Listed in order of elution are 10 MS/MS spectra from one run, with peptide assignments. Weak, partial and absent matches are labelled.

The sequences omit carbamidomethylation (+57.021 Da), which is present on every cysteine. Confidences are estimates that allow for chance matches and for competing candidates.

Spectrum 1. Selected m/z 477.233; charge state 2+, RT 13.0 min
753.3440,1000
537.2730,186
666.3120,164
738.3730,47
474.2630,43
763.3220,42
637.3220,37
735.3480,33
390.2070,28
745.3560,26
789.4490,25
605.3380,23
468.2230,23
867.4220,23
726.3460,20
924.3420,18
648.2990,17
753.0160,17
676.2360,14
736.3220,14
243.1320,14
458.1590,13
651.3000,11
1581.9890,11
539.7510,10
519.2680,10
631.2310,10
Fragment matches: 753.34 = y6+, 537.27 = y4+, 666.31 = y5+, 735.35 = y6-H2O+, 390.21 = y3+, 468.22 = parent-H2O++, 648.30 = y5-H2O+, 736.32 = y6-NH3+, 651.30 = b6+, 519.27 = y4-H2O+
Candidate sequences:
1. SLSEFSQR [99%]
Calculated mass: 952.4614 Da
Share of listed intensity explained: 79%
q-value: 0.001
Observed mass: 952.451 Da

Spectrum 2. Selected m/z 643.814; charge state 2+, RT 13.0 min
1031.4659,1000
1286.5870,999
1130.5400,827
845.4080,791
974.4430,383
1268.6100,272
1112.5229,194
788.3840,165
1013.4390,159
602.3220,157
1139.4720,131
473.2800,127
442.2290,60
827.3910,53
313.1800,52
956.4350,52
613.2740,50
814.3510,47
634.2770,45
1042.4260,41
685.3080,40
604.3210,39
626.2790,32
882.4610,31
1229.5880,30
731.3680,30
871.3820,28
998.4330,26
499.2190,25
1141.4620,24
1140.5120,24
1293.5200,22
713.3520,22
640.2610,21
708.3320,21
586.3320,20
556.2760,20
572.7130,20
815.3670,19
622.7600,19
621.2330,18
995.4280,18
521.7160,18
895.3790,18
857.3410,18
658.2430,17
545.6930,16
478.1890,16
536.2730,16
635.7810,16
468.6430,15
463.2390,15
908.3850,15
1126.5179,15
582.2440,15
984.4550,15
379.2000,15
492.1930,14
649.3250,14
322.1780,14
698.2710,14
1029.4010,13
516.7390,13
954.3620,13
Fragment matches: 1031.47 = y10+, 1130.54 = y11+, 845.41 = y8+, 974.44 = y9+, 1112.52 = b12+, 788.38 = y7+, 1013.44 = y10-H2O+, 602.32 = y5+, 473.28 = y4+, 442.23 = b5+, 827.39 = y8-H2O+, 313.18 = b4+, 956.44 = y9-H2O+, 814.35 = b9+, 685.31 = b8+, 1229.59 = y12+, 731.37 = y6+, 871.38 = b10+, 713.35 = y6-H2O+, 556.28 = b7+, 984.46 = b11+
Candidate sequences:
1. GVVGEGGEEGIQR [99%]
Calculated mass: 1285.6262 Da
Share of listed intensity explained: 66%
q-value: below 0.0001
Observed mass: 1285.613 Da

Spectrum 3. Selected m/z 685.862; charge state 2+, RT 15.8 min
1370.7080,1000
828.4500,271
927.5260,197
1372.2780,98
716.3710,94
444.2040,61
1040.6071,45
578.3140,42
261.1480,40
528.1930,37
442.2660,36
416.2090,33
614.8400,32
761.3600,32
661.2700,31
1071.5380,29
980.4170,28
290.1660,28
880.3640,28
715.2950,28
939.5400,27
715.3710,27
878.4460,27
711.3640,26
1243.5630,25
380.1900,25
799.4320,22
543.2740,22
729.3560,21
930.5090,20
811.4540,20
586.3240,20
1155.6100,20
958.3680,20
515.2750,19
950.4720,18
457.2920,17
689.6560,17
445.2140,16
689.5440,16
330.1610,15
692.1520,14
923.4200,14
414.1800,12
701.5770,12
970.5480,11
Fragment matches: 828.45 = y7+, 927.53 = y8+, 444.20 = b5+, 1040.61 = y9+, 578.31 = y10++, 416.21 = a5+, 715.37 = y6+, 543.27 = b6+, 586.32 = y5+, 1155.61 = y10+, 457.29 = y4+
Candidate sequences:
1. SGADIVIEERPGK [99%]
Calculated mass: 1369.7201 Da
Share of listed intensity explained: 28%
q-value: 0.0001
Observed mass: 1369.709 Da

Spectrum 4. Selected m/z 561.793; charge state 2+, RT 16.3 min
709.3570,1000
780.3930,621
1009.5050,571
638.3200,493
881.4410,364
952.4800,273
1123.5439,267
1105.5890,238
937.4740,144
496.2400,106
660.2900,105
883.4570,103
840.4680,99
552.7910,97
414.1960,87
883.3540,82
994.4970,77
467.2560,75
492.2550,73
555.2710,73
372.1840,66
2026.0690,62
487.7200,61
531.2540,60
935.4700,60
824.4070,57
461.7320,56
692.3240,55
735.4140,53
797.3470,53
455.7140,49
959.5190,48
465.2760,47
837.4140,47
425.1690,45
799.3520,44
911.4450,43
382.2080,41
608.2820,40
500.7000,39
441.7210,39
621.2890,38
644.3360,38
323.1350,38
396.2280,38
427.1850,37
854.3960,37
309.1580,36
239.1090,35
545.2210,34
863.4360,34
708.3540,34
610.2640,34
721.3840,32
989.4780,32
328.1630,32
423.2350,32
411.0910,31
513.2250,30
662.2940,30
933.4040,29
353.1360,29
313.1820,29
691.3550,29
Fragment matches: 709.36 = y6+, 780.39 = y7+, 1009.51 = y10+, 638.32 = y5+, 881.44 = y8+, 952.48 = y9+, 552.79 = parent-H2O++, 467.26 = b6-H2O+, 692.32 = y6-NH3+, 621.29 = y5-NH3+, 863.44 = y8-H2O+
Candidate sequences:
1. LGATAAFNTTR [99%]
Calculated mass: 1121.5829 Da
Share of listed intensity explained: 53%
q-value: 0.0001
Observed mass: 1121.571 Da

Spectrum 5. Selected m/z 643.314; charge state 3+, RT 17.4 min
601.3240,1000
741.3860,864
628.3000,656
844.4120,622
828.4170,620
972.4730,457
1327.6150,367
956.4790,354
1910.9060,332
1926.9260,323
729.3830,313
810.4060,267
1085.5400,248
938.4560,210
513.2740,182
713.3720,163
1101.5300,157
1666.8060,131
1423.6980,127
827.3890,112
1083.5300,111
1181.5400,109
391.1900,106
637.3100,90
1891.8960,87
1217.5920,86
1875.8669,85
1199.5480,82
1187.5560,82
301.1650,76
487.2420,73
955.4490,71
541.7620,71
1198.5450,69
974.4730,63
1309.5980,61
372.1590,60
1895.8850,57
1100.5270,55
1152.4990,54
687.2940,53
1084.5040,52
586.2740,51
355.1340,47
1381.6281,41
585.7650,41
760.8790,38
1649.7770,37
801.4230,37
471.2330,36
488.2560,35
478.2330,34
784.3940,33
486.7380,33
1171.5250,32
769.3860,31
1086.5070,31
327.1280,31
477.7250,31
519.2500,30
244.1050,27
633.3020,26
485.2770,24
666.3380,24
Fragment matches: 601.32 = y5+, 741.39 = b7+, 628.30 = b6+, 844.41 = y7+, 828.42 = b8+, 972.47 = y8+, 1327.62 = b12+, 956.48 = b9+, 729.38 = y6+, 810.41 = b8-H2O+, 938.46 = b9-H2O+, 513.27 = b5+, 1666.81 = b15+, 827.39 = y7-NH3+, 1181.54 = b11-H2O+, 391.19 = y3+, 637.31 = parent-H2O+++, 1199.55 = b11+, 1187.56 = y10+, 301.17 = y5++, 487.24 = y4-NH3+, 955.45 = y8-NH3+, 541.76 = y9-H2O++, 1309.60 = b12-H2O+, 1100.53 = y9+, 585.77 = y10-NH3++, 1649.78 = b15-NH3+, 486.74 = y8++, 769.39 = b14++, 485.28 = a5+
Candidate sequences:
1. RAEGVDLSQQDQPLESR [99%]
Calculated mass: 1926.9395 Da
Share of listed intensity explained: 73%
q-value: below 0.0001
Observed mass: 1926.920 Da

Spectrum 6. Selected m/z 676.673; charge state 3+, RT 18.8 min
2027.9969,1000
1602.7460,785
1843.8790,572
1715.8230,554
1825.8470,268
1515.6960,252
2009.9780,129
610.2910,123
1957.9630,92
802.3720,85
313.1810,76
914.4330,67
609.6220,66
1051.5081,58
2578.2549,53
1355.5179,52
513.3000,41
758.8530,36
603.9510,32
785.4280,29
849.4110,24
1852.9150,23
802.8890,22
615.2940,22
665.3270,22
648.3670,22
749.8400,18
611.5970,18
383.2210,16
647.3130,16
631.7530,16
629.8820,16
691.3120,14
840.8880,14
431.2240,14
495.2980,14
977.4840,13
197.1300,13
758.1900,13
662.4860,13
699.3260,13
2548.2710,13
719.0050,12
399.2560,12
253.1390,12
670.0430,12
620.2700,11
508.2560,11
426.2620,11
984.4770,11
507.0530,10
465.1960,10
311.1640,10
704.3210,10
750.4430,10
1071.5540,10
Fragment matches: 2028.00 = parent+, 1602.75 = y14+, 1843.88 = y16+, 1715.82 = y15+, 1825.85 = y16-H2O+, 1515.70 = y13+, 313.18 = b3+, 1051.51 = y9+, 513.30 = b5+, 785.43 = y7+, 849.41 = y15-H2O++, 615.29 = y16+++, 648.37 = y6+, 749.84 = y13-NH3++, 495.30 = b5-H2O+, 977.48 = b9+, 426.26 = b4+, 465.20 = int YTEA
Candidate sequences:
1. AIQLSYTEAHEHLTSATR [90%]
Calculated mass: 2027.0072 Da
Share of listed intensity explained: 77%
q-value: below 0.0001
Observed mass: 2026.997 Da

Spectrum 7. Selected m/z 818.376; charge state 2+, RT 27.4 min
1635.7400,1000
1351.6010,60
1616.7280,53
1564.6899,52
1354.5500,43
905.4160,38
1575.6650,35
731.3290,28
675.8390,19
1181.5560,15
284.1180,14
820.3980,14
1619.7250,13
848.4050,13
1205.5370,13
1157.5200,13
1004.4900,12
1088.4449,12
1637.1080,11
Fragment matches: 1635.74 = parent+, 1564.69 = y15+, 905.42 = y9+, 731.33 = b7+, 284.12 = b3+, 848.41 = y8+, 1205.54 = y12+, 1004.49 = y10+
Candidate sequences:
1. APDFSNVGGLTGEDEK [90%]
Calculated mass: 1634.7424 Da
Share of listed intensity explained: 80%
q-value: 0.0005
Observed mass: 1634.737 Da

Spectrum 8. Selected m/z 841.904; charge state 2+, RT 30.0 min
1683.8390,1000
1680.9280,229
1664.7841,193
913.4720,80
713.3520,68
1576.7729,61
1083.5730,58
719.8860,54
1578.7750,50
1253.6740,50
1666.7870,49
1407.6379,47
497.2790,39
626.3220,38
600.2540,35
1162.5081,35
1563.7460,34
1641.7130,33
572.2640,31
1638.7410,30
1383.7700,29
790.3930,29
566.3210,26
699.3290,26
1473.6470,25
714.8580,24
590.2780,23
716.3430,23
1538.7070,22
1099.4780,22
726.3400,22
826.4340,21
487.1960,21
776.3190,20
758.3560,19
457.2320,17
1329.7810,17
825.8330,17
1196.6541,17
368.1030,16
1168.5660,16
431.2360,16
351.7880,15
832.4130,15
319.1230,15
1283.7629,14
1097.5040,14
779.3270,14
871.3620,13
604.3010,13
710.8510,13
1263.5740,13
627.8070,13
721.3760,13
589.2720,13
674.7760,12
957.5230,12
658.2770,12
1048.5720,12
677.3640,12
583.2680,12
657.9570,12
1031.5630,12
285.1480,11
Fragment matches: 913.47 = y8+, 713.35 = y6+, 1083.57 = y10+, 719.89 = y14++, 1253.67 = y12+, 497.28 = y4+, 626.32 = y5+, 600.25 = b6+, 572.26 = a6+, 826.43 = y7+, 457.23 = y8++, 1196.65 = y11+
Candidate sequences:
1. DEGQGLGLSLSEPQPR [90%]
Calculated mass: 1681.8271 Da
Share of listed intensity explained: 17%
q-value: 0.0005
Observed mass: 1681.793 Da

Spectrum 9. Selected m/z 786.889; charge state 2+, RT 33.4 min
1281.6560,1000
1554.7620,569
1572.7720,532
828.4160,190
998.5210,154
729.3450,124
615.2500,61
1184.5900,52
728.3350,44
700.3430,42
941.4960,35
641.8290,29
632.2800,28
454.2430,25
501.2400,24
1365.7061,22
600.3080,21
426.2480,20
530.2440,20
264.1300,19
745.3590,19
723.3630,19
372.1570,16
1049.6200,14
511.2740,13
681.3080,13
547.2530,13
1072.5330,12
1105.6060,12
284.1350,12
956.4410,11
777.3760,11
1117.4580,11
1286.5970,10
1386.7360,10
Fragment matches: 1281.66 = y11+, 1572.77 = parent+, 828.42 = y7+, 998.52 = y9+, 729.35 = y6+, 615.25 = b5-NH3+, 1184.59 = y10+, 728.34 = b6-NH3+, 941.50 = y8+, 632.28 = b5+, 454.24 = int PWGL, 501.24 = y4+, 600.31 = y5+, 264.13 = a2+, 745.36 = b6+, 372.16 = b3-NH3+, 1072.53 = b9+, 284.14 = int PW, 956.44 = b8-NH3+
Candidate sequences:
1. QYPWGLVEVDNPR [99%]
Calculated mass: 1571.7732 Da
Share of listed intensity explained: 74%
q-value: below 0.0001
Observed mass: 1571.763 Da

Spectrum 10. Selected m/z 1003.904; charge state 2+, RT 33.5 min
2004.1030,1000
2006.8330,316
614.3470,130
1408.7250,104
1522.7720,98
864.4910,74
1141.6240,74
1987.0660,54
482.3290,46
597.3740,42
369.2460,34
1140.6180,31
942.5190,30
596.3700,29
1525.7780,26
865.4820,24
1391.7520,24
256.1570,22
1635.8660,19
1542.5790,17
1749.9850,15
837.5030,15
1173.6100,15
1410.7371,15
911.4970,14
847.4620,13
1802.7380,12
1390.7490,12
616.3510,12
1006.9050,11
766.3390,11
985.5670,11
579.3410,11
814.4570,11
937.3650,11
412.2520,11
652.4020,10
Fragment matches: 2006.83 = parent+, 1542.58 = y15+, 1802.74 = y17+, 766.34 = b7+
Candidate sequences:
1. GFLFGDEDEGDSFSQGGDK [60%]
Observed mass: 2005.793 Da

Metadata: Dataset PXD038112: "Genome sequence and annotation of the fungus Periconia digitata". The sample is from Periconia digitata. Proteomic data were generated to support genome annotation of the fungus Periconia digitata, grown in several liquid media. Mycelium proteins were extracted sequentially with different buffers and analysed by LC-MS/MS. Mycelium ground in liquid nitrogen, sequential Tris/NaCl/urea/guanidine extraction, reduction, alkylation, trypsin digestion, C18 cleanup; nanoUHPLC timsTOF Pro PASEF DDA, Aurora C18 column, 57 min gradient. Experimental condition: strain: Y3 (CNCM I-4278); material: mycelium. Proteins were subjected to digestion with trypsin. Data acquired on timsTOF Pro.